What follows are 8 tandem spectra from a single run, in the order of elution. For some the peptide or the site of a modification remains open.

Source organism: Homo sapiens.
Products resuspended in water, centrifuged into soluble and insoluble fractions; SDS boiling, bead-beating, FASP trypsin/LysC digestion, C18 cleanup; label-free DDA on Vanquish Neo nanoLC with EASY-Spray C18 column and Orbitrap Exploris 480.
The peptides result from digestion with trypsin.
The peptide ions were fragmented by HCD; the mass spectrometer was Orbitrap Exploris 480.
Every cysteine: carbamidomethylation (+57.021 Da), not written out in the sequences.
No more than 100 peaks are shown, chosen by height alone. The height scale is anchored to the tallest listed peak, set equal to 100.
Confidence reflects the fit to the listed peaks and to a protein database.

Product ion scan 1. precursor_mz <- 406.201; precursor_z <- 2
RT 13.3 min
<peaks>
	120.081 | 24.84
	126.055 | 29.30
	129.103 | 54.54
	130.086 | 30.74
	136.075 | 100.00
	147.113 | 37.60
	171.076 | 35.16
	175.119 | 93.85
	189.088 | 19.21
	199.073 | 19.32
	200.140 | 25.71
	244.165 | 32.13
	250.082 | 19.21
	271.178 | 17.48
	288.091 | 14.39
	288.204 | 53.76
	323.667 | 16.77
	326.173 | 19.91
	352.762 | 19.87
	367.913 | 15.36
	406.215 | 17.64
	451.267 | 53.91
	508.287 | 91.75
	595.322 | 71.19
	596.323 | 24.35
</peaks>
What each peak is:
136.075: imm. Y
175.119: y1
189.088: a2
199.073: b2-H2O
271.178: y2-NH3
288.204: y2
451.267: y3
508.287: y4
595.322: y5
596.323: y5 isotope
Match: ESSGYLR
How sure: high, 99%
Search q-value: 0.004 | Neutral mass: 810.387 Da

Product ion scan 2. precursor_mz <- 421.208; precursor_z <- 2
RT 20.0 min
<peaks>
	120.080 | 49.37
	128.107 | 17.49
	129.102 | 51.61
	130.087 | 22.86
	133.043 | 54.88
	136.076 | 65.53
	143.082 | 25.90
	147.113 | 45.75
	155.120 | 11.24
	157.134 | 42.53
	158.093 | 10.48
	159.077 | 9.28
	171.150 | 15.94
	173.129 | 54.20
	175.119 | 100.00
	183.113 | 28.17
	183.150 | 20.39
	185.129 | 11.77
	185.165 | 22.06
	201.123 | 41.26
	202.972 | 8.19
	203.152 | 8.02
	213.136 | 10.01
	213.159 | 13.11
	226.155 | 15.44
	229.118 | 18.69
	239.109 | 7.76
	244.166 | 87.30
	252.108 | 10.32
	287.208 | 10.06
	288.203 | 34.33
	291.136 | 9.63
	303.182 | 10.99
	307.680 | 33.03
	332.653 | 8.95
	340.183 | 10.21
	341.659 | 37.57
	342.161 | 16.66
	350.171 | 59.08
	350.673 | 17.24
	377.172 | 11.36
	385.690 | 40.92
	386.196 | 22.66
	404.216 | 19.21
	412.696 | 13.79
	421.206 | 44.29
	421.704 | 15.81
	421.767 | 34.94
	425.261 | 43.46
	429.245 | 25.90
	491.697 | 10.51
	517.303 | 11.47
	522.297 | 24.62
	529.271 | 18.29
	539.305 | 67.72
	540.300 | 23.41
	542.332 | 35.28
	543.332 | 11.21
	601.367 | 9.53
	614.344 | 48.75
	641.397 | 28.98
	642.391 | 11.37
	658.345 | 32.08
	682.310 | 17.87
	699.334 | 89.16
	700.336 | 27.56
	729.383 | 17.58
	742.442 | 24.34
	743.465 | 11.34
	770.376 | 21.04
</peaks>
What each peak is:
133.043: imm. C(cam)
143.082: b2
158.093: y1-NH3
175.119: y1
288.203: y2
341.659: y5-NH3++
342.161: y5-NH3++ isotope
350.171: y5++
350.673: y5++ isotope
385.690: y6++
386.196: y6++ isotope
412.696: prec-NH3++
421.206: prec++
421.704: prec++ isotope
425.261: y3
539.305: y4
682.310: y5-NH3
699.334: y5
700.336: y5 isotope
770.376: y6
Match: AACNHLR
How sure: high, 99%
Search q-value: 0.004 | Neutral mass: 840.401 Da | Cleavage: one end was not made by the enzyme

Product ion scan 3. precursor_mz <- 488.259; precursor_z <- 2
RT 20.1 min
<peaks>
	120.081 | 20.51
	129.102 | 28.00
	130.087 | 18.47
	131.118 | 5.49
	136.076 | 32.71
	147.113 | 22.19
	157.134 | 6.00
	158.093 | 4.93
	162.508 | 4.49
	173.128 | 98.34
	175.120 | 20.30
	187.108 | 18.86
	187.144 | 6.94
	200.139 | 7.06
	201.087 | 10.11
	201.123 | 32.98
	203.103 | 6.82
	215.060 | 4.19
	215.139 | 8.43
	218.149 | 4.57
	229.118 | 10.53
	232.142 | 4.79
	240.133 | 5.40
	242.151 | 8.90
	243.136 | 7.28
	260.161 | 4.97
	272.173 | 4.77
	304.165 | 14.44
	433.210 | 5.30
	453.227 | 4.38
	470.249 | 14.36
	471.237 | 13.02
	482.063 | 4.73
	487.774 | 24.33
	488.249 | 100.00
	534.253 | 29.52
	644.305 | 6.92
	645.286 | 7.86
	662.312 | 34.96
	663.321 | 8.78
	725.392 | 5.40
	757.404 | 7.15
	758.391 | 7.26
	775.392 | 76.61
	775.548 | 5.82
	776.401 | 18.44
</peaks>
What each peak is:
158.093: y1-NH3
173.128: a2
175.120: y1
201.123: b2
242.151: int(LQ)
304.165: y2
433.210: y3
534.253: y4
644.305: y5-H2O
645.286: y5-NH3
662.312: y5
663.321: y5 isotope
775.392: y6
776.401: y6 isotope
Match: SILQTEER
How sure: high, 99%
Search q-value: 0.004 | Neutral mass: 974.503 Da | Cleavage: one end was not made by the enzyme

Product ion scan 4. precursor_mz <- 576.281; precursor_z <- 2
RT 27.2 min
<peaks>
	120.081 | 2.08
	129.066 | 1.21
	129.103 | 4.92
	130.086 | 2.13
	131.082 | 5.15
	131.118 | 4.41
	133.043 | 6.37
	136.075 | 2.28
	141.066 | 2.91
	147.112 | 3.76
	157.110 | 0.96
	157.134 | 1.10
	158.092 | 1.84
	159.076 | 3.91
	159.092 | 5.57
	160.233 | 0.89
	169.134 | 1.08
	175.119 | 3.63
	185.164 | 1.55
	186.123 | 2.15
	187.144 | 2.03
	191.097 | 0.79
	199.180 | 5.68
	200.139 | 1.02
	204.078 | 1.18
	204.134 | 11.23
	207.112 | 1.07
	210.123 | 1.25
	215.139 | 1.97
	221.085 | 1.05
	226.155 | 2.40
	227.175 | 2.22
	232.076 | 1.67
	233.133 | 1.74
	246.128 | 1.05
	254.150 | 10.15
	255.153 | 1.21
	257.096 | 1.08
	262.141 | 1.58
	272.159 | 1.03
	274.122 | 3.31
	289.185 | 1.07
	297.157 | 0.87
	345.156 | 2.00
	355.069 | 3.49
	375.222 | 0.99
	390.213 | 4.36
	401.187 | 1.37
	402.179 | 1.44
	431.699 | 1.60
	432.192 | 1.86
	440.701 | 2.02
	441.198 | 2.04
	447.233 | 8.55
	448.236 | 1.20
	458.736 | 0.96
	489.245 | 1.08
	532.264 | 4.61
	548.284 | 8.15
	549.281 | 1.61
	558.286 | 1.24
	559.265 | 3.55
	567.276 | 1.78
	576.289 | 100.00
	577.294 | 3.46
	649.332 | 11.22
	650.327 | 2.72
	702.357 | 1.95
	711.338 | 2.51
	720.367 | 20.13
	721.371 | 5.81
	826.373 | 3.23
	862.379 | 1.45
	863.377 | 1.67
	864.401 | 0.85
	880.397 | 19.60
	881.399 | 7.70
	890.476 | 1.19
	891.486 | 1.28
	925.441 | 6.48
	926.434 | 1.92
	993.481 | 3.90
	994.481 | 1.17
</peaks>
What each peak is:
129.103: y1-H2O
130.086: y1-NH3
131.082: a2
133.043: imm. C(cam)
141.066: b2-H2O
147.112: y1
159.076: b2
159.092: imm. W
186.123: y2-H2O
187.144: int(TL-CO)
204.078: int(CA-CO)
204.134: y2
215.139: int(TL)
232.076: int(CA)
246.128: int(LC-CO)
254.150: b3-H2O
255.153: b3-H2O isotope
272.159: b3
274.122: int(LC)
345.156: int(LCA)
390.213: y3
402.179: int(TGWG)
431.699: y8-H2O++
432.192: b4
440.701: y8++
447.233: y4
448.236: y4 isotope
548.284: y5
567.276: prec-H2O++
649.332: y6
702.357: y7-H2O
720.367: y7
721.371: y7 isotope
862.379: y8-H2O
863.377: y8-NH3
880.397: y8
881.399: y8 isotope
993.481: y9
994.481: y9 isotope
Match: GTLCATTGWGK
How sure: high, 99%
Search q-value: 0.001 | Neutral mass: 1150.547 Da | Cleavage: one end was not made by the enzyme

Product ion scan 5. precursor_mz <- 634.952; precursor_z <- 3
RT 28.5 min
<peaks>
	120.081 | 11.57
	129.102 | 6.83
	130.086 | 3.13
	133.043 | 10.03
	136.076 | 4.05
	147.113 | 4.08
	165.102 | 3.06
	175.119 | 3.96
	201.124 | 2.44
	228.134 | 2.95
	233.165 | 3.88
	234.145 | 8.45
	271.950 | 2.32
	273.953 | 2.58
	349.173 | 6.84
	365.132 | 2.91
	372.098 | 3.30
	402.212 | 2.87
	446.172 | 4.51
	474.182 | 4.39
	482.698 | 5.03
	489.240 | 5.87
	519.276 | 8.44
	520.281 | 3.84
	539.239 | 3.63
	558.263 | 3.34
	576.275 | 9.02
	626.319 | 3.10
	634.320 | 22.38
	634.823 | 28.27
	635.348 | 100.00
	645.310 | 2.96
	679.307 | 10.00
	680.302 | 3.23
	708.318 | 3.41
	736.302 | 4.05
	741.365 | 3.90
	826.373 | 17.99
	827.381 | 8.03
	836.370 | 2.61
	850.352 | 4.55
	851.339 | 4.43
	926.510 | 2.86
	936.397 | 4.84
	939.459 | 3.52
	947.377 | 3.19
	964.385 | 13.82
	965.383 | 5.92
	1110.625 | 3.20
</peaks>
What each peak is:
120.081: imm. F
129.102: y1-H2O
130.086: y1-NH3
133.043: imm. C(cam)
147.113: y1
365.132: b3
736.302: b6
850.352: b7
Match: FGCEIENN(+0.98)RSSGAFWK
How sure: very low, 25%
Lower-ranked matches: FGCEIEN(+0.98)NRSSGAFWK [very low, 15%]
Neutral mass: 1901.834 Da

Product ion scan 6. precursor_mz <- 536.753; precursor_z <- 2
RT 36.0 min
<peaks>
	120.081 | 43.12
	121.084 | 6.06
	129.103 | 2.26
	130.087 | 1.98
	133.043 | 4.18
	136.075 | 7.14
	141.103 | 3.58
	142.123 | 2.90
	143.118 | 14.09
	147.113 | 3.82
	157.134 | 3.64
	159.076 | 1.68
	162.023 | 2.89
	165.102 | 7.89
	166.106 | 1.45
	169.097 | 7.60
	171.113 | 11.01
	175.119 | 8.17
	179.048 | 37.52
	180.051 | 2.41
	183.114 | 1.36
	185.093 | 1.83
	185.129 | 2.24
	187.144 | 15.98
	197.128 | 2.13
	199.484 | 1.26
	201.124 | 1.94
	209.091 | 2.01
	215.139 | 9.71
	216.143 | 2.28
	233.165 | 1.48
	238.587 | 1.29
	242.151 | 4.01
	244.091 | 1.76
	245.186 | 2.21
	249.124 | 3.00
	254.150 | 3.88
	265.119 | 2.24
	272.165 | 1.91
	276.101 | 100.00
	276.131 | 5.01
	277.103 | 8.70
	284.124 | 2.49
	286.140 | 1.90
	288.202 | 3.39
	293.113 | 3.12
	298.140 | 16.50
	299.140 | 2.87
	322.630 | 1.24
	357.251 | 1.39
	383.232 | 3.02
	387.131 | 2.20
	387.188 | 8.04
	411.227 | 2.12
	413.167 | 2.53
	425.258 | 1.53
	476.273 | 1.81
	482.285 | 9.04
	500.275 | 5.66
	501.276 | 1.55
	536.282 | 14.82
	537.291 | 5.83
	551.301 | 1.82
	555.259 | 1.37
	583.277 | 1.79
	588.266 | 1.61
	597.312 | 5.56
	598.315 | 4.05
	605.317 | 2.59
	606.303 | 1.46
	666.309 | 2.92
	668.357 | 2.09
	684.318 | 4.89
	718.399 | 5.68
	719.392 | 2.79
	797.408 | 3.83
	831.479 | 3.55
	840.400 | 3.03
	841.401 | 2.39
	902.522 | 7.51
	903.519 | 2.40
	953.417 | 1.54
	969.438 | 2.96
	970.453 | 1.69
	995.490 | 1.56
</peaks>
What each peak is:
133.043: imm. C(cam)
141.103: int(PA-CO)
143.118: int(GL-CO)
159.076: int(TG)
169.097: int(PA)
171.113: int(GL)
179.048: y1
180.051: y1 isotope
187.144: a2
197.128: b2-H2O
215.139: b2
216.143: b2 isotope
254.150: b3-H2O
272.165: b3
276.101: y2
277.103: y2 isotope
284.124: int(DPA)
286.140: int(GLD)
298.140: int(PAE)
299.140: int(PAE) isotope
387.131: y3-H2O
387.188: int(TGLD)
413.167: int(DPAE)
500.275: b5
501.276: b5 isotope
668.357: b7
797.408: b8
Match: ITGLDPAEPC
How sure: high, 99%
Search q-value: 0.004 | Neutral mass: 1071.491 Da | Cleavage: one end was not made by the enzyme

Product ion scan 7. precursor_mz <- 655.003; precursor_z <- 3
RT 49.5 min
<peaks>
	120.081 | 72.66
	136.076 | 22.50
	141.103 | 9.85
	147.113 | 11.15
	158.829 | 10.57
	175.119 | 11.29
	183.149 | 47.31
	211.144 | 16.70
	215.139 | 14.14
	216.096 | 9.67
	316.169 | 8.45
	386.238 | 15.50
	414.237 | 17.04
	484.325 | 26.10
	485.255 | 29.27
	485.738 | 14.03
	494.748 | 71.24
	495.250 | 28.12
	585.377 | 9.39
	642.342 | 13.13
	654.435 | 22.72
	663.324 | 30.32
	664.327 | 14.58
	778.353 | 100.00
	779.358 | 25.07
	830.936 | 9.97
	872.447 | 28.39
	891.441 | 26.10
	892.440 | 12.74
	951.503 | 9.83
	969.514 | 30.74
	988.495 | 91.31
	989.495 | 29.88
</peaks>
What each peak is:
120.081: imm. F
175.119: y1
183.149: int(PL-CO)
211.144: int(PL)
215.139: int(TI)
386.238: a4
414.237: b4
485.738: y9-H2O++
494.748: y9++
495.250: y9++ isotope
642.342: b6
663.324: y6
664.327: y6 isotope
778.353: y7
779.358: y7 isotope
891.441: y8
892.440: y8 isotope
988.495: y9
989.495: y9 isotope
Match: LSNVVEFSVPLN(+0.98)GCGTIR
How sure: fairly high, 90%
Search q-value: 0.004 | Neutral mass: 1961.987 Da

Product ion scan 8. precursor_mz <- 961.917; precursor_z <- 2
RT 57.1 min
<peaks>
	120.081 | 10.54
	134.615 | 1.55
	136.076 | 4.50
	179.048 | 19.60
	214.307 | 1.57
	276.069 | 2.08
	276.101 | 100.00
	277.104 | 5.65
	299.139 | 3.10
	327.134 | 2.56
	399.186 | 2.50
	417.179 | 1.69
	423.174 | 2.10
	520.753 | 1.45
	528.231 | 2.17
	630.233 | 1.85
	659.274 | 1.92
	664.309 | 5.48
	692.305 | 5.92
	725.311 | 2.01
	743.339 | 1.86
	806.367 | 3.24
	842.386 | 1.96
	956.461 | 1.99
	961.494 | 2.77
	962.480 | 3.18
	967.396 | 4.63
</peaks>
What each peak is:
120.081: imm. F
136.076: imm. Y
179.048: y1
276.101: y2
277.104: y2 isotope
299.139: a2
327.134: b2
417.179: int(PDGF)
423.174: y3
630.233: b5
725.311: b6-H2O
743.339: b6
842.386: b7
967.396: y9
Match: YYTDSIVNPDGFAGFPC
How sure: high, 99%
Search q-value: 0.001 | Neutral mass: 1921.819 Da | Cleavage: one end was not made by the enzyme